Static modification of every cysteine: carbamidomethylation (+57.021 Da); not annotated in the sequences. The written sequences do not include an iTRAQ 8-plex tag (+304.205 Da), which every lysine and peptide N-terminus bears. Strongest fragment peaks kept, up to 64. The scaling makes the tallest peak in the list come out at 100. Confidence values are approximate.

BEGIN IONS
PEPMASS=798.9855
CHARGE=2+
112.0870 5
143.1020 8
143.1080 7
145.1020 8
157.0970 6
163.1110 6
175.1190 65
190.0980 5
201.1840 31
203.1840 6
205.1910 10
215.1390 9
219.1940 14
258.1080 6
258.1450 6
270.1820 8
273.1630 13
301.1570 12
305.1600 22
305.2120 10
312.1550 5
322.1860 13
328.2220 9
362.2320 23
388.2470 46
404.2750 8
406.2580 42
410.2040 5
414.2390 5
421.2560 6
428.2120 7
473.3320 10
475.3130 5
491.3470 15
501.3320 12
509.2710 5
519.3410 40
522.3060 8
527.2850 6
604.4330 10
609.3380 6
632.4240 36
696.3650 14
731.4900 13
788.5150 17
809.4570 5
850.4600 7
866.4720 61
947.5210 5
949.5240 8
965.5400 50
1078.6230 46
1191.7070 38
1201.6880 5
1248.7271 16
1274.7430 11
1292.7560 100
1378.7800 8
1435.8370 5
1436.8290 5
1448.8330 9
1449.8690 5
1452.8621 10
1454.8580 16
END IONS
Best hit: TLLVGLSSTVFR [99%]
PTMs: only the fixed ones; Chemical formula: C66[13C]7H125N18[15N]O20; Calculated mass: 1595.9553 Da; Error: +0.7 ppm; Bonds covered: 11 of 11; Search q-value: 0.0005; Taxon: Phaeodactylum tricornutum; Neutral mass: 1595.956 Da
Fragment ions:
* 112.0870 = imm. R-NH3
* 157.0970 = internal VG
* 175.1190 = y1
* 258.1450 = internal GLS
* 270.1820 = internal LVG
* 305.1600 = y2-NH3
* 305.2120 = tag ion
* 322.1860 = y2
* 406.2580 = b1
* 421.2560 = y3
* 491.3470 = a2
* 501.3320 = b2-H2O
* 519.3410 = b2
* 522.3060 = y4
* 604.4330 = a3
* 609.3380 = y5
* 632.4240 = b3
* 696.3650 = y6
* 731.4900 = b4
* 788.5150 = b5
* 809.4570 = y7
* 866.4720 = y8
* 947.5210 = y9-H2O
* 965.5400 = y9
* 1078.6230 = y10
* 1191.7070 = y11

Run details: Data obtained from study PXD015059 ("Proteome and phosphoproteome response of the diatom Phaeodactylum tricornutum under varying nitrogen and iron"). Sampled organism(s): Phaeodactylum tricornutum. Sample conditions: material: cells. Proteins were proteolysed with trypsin. The mass spectrometer used for acquisition was LTQ Orbitrap Velos.